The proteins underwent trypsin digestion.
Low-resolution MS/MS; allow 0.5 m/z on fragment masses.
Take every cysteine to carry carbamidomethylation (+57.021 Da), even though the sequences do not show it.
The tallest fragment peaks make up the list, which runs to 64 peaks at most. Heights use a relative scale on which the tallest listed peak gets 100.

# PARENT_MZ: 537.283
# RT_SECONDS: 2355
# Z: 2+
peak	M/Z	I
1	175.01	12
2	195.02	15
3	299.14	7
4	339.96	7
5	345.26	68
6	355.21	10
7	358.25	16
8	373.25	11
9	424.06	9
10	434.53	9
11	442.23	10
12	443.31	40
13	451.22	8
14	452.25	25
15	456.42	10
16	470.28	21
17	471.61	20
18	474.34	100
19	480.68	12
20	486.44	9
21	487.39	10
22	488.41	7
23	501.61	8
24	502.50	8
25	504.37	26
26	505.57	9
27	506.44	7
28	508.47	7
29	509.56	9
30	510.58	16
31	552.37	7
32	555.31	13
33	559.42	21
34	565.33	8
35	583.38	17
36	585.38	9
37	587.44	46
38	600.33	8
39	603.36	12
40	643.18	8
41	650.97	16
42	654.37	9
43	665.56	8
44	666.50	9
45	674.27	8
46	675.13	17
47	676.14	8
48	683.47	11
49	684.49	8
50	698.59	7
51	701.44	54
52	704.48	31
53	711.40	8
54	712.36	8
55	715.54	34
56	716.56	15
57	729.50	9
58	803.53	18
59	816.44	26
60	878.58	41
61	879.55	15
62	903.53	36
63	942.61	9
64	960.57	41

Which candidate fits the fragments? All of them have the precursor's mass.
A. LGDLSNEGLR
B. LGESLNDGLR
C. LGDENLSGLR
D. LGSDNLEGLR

D, peptide LGSDNLEGLR. The b and y ion matches total 11 for A, 7 for B, 7 for C and 14 for D.

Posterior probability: 99%
Peak identities: 345.26 [y3]; 355.21 [b4-18]; 373.25 [b4]; 452.25 [y8(2+)]; 470.28 [b5-17]; 474.34 [y4]; 487.39 [b5]; 583.38 [b6-17]; 587.44 [y5]; 600.33 [b6]; 683.47 [y6-18]; 701.44 [y6]; 711.40 [b7-18]; 712.36 [b7-17]; 729.50 [b7]; 816.44 [y7]; 903.53 [y8]; 960.57 [y9]